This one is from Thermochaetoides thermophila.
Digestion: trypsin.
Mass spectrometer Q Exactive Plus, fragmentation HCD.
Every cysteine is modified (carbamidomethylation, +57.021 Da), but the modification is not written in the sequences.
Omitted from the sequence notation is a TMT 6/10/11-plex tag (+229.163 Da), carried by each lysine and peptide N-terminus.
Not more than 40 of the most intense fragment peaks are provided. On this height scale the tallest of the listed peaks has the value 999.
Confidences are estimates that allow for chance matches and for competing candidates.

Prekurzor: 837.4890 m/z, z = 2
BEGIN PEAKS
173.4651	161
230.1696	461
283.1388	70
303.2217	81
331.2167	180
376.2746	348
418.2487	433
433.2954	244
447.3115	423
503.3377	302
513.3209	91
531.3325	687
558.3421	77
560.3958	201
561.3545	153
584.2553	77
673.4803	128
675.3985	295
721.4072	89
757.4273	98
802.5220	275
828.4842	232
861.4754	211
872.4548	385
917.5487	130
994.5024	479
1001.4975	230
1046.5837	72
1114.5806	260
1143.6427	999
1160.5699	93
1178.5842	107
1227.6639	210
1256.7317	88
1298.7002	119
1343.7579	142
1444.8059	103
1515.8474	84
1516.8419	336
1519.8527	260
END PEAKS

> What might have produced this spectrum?
TSLPEDELIAK (almost certain)

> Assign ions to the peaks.
whole tag 230.1696, a_1 303.2217, b_1 331.2167, y_1 376.2746, b_2 418.2487, y_2 447.3115, a_3 503.3377, b_3-H2O 513.3209, b_3 531.3325, y_3 560.3958, internal PEDEL 584.2553, y_4 673.4803, b_5 757.4273, y_5 802.5220, precursor-H2O++ 828.4842, b_6 872.4548, y_6 917.5487, b_7 1001.4975, y_7 1046.5837, b_8 1114.5806, y_8 1143.6427, b_9 1227.6639, y_9 1256.7317, b_10 1298.7002, y_10 1343.7579

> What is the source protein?
2-oxoglutarate reductase (CTHT_0028080, G0S7G7, Chaetomium thermophilum), residues 94 to 104.

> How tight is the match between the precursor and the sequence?
The theoretical value, m/z 837.4899, yields a relative error of -1.1 ppm.

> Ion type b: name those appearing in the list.
b1, b2, b3, b5, b6, b7, b8, b9 and b10.